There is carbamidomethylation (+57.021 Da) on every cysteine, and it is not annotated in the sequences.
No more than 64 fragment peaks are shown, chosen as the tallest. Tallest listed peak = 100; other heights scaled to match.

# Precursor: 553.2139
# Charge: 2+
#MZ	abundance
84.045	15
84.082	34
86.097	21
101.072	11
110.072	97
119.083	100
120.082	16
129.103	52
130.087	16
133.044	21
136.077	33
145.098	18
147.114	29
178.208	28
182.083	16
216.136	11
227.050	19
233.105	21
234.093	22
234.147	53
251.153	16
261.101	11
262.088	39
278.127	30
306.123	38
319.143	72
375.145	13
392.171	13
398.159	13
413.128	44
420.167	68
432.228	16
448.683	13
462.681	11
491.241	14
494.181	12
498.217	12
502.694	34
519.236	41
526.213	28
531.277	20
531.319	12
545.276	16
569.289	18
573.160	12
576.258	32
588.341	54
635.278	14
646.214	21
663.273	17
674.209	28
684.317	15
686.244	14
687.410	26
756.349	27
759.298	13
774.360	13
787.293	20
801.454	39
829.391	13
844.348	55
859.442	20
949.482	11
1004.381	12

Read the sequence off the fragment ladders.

In neutral form, the 2+ precursor at m/z 553.2139 has a mass of 1104.413 Da.

The y series is read from the C-terminus and starts from water plus a proton (19.018):
y1 182.083: +163.065 = Y
y2 319.143: +137.060 = H
y3 432.228: +113.085 = L/I
y4 569.289: +137.061 = H
y5 684.317: +115.028 = D
y6 844.348: +160.031 = C(+57.02)
y7 1004.381: +160.033 = C(+57.02)
Step from the final y ion to the whole peptide (MH+): 101.04 = T

With a proton (1.007) as the starting point, the b ladder from the N-terminus reads:
b2 262.088: +261.081 = a mass that would fit C(+57.02) + T, or M(+15.99) + N
b 674.209: +412.121 = a gap, not read here
b 787.293: +113.084 = L/I
Taking water and the last b ion from MH+ leaves 300.12 = a mass that would fit H + Y, or N + W

It matches TCCDHIHY, which is 1104.412 Da by calculation. The ladders do not distinguish L from I.

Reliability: 99%
Peak assignments: Imm-L/I (86.10), Imm-H (110.07), Imm-C(cam) (133.04), Imm-Y (136.08), y1 (182.08), a2 (234.09), b2 (262.09), y2 (319.14), internal CDH (413.13), y3 (432.23), b7^2 (462.68), y7^2 (502.69), internal CDHI (526.21), y4 (569.29), internal CCDH (573.16), a5 (646.21), b5 (674.21), y5 (684.32), a6 (759.30), b6 (787.29), y6 (844.35), y7 (1004.38)